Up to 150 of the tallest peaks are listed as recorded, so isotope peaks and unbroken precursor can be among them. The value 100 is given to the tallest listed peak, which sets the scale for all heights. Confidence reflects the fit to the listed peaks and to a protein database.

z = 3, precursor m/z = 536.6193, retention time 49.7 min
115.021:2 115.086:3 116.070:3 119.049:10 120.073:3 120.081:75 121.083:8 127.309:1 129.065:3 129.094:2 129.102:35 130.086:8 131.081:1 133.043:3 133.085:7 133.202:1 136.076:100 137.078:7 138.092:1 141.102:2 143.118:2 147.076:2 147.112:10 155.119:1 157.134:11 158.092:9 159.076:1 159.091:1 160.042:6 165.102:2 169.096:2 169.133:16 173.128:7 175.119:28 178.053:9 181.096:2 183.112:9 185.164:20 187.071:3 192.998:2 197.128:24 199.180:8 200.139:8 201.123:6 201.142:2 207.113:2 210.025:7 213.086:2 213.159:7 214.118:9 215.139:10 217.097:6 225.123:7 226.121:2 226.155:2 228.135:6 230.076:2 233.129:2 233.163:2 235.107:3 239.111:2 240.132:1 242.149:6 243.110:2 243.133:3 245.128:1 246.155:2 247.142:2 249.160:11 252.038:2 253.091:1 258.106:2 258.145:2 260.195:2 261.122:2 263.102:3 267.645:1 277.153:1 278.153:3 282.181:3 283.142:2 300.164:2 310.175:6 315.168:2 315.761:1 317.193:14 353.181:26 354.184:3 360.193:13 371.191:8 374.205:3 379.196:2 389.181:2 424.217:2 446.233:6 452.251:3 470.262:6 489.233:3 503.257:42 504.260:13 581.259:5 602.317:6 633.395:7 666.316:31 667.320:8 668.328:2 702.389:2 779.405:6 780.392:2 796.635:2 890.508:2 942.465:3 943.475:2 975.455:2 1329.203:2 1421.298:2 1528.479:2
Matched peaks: 175.119 y1 +R | 246.155 y2 +A | 317.193 y3 +A | 446.233 y4 +E | 503.257 y5 +G | 666.316 y6 +Y | 779.405 y7 +L | 942.465 y8 +Y | 243.133 b2 +EL | 371.191 b3 +Q | 470.262 b4 +V | 158.092 y1-NH3 | 300.164 y3-NH3 | 225.123 b2-H2O | 353.181 b3-H2O | 452.251 b4-H2O | 215.139 a2 | 258.106 internal GEA | 360.193 internal PVY | 136.076 immonium Y | 137.078 immonium Y isotope | 354.184 b3-H2O isotope | 504.260 y5 isotope | 667.320 y6 isotope | 668.328 y6 2nd isotope | 943.475 y8 isotope
Assignment: ELQVPVYLYGEAAR
Estimated probability: 99%
Chemical formula: C74H114N18O22; Theoretical neutral mass: 1606.8355 Da; Precursor mass error: +0.3 ppm; Explained intensity: 43%; Bond coverage: 11 of 13; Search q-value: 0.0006; Neutral mass: 1606.836 Da

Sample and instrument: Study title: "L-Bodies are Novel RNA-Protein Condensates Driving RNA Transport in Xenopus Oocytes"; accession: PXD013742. The sample material stems from Xenopus laevis. The study isolates L-bodies, RNA-protein condensates involved in RNA localization in Xenopus oocytes, and characterizes their proteome. Cross-linked stage II oocyte lysate was separated by size-exclusion chromatography, and void-volume fraction pools were immunoprecipitated with antibodies against an hnRNP protein or Staufen, or with control IgG, for LC-MS/MS. Formaldehyde cross-linked oocyte lysate, Sephacryl S400 size-exclusion, immunoprecipitation of void fractions, tryptic digestion, C18 Sep-Pak desalting; 90 min reversed-phase C18 gradient on Agilent 1200 HPLC with Q Exactive Plus. The sample: material: oocyte lysate, cross-linked, size-exclusion void-volume fractions; time: stage II oocyte. The sample was digested using trypsin.